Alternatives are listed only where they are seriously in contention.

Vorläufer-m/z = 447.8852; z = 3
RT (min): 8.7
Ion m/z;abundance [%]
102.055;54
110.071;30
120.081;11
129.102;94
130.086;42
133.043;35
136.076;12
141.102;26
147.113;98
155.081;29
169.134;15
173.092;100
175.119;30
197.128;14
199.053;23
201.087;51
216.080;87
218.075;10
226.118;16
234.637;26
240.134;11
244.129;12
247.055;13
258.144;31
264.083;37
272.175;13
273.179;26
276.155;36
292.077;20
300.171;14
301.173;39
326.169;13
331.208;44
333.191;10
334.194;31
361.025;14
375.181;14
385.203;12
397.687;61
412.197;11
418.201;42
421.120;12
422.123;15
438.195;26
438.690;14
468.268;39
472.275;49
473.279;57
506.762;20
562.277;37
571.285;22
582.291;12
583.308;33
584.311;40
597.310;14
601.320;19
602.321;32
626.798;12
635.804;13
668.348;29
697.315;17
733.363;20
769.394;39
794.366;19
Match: AEEDKTAEHGVR, confident
Elemental formula: C54H88N18O22; Intensity explained: 30%; Bonds covered: 9 of 11; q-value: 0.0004; Measured neutral mass: 1340.634 Da; Specificity: one end was not made by the enzyme
Fragment ions:
m/z 173.09: a2
m/z 102.06: immonium E
m/z 201.09: b2
m/z 331.21: y3
m/z 468.27: y4
m/z 769.39: y7
m/z 562.28: y10-H2O^2
m/z 110.07: immonium H
m/z 175.12: y1
m/z 668.35: y6
m/z 234.64: y4^2
m/z 571.29: y10^2
m/z 506.76: y9^2
m/z 597.31: y5
m/z 635.80: y11^2
m/z 385.20: y7^2
m/z 626.80: y11-H2O^2

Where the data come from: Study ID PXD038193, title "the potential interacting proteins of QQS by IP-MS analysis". Sample organism: Arabidopsis thaliana. The sample: material: anthers; time: flower stage 12-15; genotype: QQS overexpression (35S:QQS-GFP); extract: anti-GFP immunoprecipitation. Proteolysis: trypsin. For these measurements the instrument was LTQ and fragmentation was done by HCD.